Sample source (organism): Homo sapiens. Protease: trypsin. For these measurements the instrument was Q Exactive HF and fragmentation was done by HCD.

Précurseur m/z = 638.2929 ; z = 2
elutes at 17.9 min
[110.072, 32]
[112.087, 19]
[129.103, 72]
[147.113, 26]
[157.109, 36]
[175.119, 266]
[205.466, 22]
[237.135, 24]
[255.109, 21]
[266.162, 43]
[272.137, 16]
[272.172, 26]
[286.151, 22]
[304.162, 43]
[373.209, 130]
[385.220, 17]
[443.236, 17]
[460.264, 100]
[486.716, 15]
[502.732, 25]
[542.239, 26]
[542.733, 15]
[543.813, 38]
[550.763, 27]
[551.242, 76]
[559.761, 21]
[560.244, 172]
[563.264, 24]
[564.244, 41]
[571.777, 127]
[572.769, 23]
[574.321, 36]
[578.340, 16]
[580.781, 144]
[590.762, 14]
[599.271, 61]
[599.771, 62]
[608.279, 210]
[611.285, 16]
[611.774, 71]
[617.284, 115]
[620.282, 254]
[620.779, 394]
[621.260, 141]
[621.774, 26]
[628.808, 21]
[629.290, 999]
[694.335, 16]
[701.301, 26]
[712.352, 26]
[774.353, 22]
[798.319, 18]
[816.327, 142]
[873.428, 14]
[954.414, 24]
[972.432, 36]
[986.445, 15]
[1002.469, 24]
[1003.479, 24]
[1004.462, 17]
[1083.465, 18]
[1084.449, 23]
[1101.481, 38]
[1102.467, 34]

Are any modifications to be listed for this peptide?
None.

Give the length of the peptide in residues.
9 residues in total.

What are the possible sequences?
DRYEHDRER
Probability: 99%

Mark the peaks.
175.119 is y1, 304.162 is y2, 460.264 is y3, 712.352 is y5, 1004.462 is y7, 502.732 is y7^2+, 580.781 is y8^2+, 272.137 is b2, 564.244 is b4, 701.301 is b5, 816.327 is b6, 972.432 is b7, 486.716 is b7^2+, 1101.481 is b8, 551.242 is b8^2+, 157.109 is y1-H2O, 286.151 is y2-H2O, 443.236 is y3-NH3, 694.335 is y5-H2O, 986.445 is y7-H2O, 571.777 is y8-H2O^2+, 255.109 is b2-NH3, 798.319 is b6-H2O, 954.414 is b7-H2O, 1083.465 is b8-H2O, 1084.449 is b8-NH3, 542.239 is b8-H2O^2+, 542.733 is b8-NH3^2+, 629.290 is precursor-H2O^2+, 110.072 is immonium H, 112.087 is immonium R-NH3